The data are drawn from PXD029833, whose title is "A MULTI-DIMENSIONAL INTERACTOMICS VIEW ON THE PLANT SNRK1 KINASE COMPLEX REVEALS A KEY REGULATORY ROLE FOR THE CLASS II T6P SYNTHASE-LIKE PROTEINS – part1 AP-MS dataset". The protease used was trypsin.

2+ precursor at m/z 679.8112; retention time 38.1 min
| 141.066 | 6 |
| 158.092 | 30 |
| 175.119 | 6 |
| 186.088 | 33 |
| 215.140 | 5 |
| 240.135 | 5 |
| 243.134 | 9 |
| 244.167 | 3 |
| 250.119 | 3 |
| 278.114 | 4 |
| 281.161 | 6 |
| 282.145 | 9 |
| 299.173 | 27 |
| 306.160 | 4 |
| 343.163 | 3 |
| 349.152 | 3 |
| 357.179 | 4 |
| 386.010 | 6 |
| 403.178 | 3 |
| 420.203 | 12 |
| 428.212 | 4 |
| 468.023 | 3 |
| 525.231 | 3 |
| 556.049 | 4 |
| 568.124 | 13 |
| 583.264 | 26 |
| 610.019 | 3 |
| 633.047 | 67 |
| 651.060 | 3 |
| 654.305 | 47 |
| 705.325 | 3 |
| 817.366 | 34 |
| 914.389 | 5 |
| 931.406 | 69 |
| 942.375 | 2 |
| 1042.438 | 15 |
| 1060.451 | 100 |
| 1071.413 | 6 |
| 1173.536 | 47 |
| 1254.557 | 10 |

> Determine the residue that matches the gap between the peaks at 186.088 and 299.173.
Subtraction gives 113.085, which matches the residue mass of leucine or isoleucine (L/I) (113.084).

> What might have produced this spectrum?
NALENYAYNMR, probability 0.99

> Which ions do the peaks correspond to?
158.092  a2
175.119  y1
186.088  b2
215.140  int. LE-CO
243.134  int. LE
250.119  int. NY-CO
278.114  int. NY
281.161  b3-H2O
282.145  b3-NH3
299.173  b3
306.160  y2
349.152  int. NYA
357.179  int. LEN
403.178  y3-NH3
420.203  y3
428.212  b4
525.231  b5-NH3
583.264  y4
654.305  y5
705.325  b6
817.366  y6
914.389  y7-NH3
931.406  y7
1042.438  y8-H2O
1060.451  y8
1173.536  y9

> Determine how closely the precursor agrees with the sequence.
The calculated m/z is 679.8115, so the error is -0.5 ppm.

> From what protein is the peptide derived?
Heat shock 70 kDa protein 3 (HSP70-3, O65719), residues 546 to 556; number of other genes with the same peptide: 5.

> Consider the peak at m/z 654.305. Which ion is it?
The ion y5 accounts for m/z 654.305: the last 5 residues (AYNMR), charge 1+.

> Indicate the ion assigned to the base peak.
m/z 1060.451 represents y8, namely the last 8 residues (ENYAYNMR), charge 1+.